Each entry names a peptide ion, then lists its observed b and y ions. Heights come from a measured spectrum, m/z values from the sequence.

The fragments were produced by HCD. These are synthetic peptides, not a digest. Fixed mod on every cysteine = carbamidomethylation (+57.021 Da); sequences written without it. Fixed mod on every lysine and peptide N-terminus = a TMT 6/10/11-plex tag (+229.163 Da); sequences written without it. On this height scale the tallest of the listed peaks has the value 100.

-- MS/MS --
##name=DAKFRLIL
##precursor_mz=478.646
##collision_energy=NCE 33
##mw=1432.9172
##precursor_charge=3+
# m/z	Relative intensity	Annotation
132.102	23	y1
245.186	15	y2
345.197	42	b1
387.250	73	b3^2+
460.784	27	b4^2+
509.852	4	y6^2+
538.834	4	b5^2+
545.371	100	y7^2+
661.440	8	y5

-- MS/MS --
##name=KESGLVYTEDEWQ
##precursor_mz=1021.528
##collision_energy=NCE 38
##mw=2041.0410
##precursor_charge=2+
# m/z	Relative intensity	Annotation
147.076	28	y1
333.156	19	y2
536.842	93	b6^2+
587.428	24	b1
618.374	45	b7^2+
668.897	25	b8^2+
716.471	12	b2
733.419	17	b9^2+
790.932	100	b10^2+
803.503	9	b3
855.454	33	b11^2+
860.524	16	b4
973.608	44	b5
1072.677	35	b6
1235.740	10	b7
1580.857	9	b10
1709.900	5	b11

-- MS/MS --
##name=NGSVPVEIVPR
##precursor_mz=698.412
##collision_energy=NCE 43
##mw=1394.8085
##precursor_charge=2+
# m/z	Relative intensity	Annotation
175.119	31	y1
272.172	53	y2
344.213	20	b1
371.240	10	y3
401.235	14	b2
484.324	34	y4
488.267	67	b3
587.335	100	b4
613.367	5	y5
684.388	3	b5
712.435	3	y6
783.456	21	b6
809.488	27	y7
908.556	5	y8
912.499	43	b7
995.588	2	y9
1025.583	5	b8
1052.610	8	y10
1124.651	1	b9
1221.704	5	b10

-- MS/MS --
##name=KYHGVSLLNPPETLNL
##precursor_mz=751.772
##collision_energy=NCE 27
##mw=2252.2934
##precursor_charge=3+
# m/z	Relative intensity	Annotation
246.145	5	y2
565.840	2	b6^2+
622.382	6	b7^2+
678.924	14	b8^2+
735.945	100	b9^2+
783.425	10	y7
784.472	6	b10^2+
897.519	4	b12^2+
948.043	2	b13^2+
1004.585	2	b14^2+
1470.883	2	b9

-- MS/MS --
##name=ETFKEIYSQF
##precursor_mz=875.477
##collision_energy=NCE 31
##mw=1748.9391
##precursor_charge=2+
# m/z	Relative intensity	Annotation
166.086	3	y1
294.145	7	y2
359.213	26	b1
381.177	6	y3
460.260	11	b2
544.240	4	y4
547.318	82	b5^2+
603.860	97	b6^2+
607.329	7	b3
685.392	100	b7^2+
728.908	74	b8^2+
792.937	81	b9^2+
964.587	6	b4
1093.629	19	b5
1143.625	7	y7
1206.714	14	b6
1290.693	7	y8
1369.777	10	b7
1391.741	14	y9
1456.809	7	b8

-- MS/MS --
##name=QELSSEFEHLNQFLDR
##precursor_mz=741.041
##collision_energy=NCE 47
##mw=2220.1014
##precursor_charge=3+
# m/z	Relative intensity	Annotation
120.081	100	imm F
175.119	79	y1
290.146	9	y2
358.229	41	b1
403.230	8	y3
487.271	87	b2
550.298	9	y4
600.355	39	b3
658.820	4	b9^2+
678.357	9	y5
687.387	35	b4
774.419	26	b5
792.400	28	y6
903.462	49	b6
905.484	26	y7
1042.543	6	y8
1050.531	13	b7
1171.585	2	y9
1179.573	10	b8

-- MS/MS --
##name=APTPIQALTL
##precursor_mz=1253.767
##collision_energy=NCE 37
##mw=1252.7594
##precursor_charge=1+
# m/z	Relative intensity	Annotation
233.150	3	y2
301.207	100	b1
398.260	19	b2
499.308	73	b3
545.329	1	y5
596.361	3	b4
709.445	31	b5
755.466	2	y7
837.503	41	b6
908.540	25	b7
953.567	2	y9
1021.624	7	b8
1122.672	3	b9

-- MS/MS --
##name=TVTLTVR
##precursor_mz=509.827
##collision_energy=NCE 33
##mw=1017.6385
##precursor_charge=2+
# m/z	Relative intensity	Annotation
175.119	100	y1
274.187	6	y2
331.218	18	b1
375.235	4	y3
430.286	14	b2
488.319	43	y4
531.334	31	b3
589.367	12	y5
644.418	40	b4
688.435	17	y6
745.466	55	b5
844.534	15	b6